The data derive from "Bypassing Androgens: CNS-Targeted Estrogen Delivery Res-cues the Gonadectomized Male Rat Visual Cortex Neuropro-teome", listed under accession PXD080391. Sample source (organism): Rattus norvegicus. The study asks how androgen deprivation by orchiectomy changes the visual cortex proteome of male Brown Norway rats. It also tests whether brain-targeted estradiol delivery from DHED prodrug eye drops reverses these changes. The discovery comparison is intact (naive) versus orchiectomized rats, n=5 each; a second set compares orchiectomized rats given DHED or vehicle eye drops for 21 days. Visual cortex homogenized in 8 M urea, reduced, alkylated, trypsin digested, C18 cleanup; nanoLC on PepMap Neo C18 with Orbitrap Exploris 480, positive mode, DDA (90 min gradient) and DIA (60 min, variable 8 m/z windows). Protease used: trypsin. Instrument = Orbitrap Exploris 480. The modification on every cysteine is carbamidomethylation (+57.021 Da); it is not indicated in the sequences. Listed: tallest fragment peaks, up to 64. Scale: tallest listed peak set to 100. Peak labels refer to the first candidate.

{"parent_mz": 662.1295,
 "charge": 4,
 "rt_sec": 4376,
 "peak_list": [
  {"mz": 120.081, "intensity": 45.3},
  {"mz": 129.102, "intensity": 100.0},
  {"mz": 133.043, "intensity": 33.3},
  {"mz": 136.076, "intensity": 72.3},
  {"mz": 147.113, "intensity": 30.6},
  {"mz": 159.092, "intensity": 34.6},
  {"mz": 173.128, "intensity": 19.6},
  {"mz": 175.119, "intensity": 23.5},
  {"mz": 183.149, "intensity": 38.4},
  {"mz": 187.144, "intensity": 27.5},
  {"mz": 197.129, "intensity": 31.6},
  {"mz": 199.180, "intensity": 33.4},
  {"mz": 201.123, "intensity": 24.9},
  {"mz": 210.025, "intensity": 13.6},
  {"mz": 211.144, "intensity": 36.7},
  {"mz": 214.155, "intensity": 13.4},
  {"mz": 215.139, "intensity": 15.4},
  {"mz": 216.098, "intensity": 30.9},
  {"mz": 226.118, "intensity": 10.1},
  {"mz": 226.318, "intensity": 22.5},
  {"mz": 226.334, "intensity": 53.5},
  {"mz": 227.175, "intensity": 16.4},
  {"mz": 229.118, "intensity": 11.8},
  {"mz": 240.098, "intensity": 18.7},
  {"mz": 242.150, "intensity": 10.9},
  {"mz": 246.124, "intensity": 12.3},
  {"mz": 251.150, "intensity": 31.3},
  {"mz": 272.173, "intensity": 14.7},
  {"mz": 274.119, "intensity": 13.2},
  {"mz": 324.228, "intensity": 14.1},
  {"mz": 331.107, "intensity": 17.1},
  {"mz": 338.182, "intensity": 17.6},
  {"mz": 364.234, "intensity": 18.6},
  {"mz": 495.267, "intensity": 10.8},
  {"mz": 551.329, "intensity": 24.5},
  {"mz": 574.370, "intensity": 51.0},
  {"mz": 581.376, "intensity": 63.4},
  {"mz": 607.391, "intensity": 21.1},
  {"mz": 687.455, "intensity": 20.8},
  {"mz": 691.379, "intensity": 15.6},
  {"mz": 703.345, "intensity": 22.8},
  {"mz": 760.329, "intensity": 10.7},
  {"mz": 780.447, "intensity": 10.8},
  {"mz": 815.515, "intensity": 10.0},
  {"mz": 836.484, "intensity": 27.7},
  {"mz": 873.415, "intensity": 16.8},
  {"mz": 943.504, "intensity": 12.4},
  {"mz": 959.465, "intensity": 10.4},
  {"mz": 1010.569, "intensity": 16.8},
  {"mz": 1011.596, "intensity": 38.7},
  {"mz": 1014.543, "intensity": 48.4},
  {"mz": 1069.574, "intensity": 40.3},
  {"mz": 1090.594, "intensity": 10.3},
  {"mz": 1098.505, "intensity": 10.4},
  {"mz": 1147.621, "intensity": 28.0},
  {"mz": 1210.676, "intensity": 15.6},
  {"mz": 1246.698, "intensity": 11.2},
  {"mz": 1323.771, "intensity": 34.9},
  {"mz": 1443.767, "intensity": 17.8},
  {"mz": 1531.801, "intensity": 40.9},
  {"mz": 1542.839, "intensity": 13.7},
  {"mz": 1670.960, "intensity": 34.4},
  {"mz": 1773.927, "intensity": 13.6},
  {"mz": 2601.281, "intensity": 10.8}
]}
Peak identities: [(175.119, "y(1)"), (272.173, "y(2)"), (581.376, "y(5)"), (1010.569, "y(9)"), (1147.621, "y(10)"), (1246.698, "y(11)"), (1670.960, "y(15)"), (691.379, "y(18)^3+"), (251.150, "b(2)"), (364.234, "b(3)"), (574.370, "b(5)"), (687.455, "b(6)"), (815.515, "b(7)"), (324.228, "internal LLP"), (133.043, "imm(C(cam))")]
Candidate: HLLPLIQCPTLIVHGEKDPLVPR (prob. 0.99)
Modified residues: only the fixed ones | Formula: C121H201N33O31S | Calculated monoisotopic mass: 2644.4887 Da | Protein: Biphenyl hydrolase like (Bphl, F7FBS0) | Protein's organism: Rattus norvegicus | Precursor neutral mass: 2644.489 Da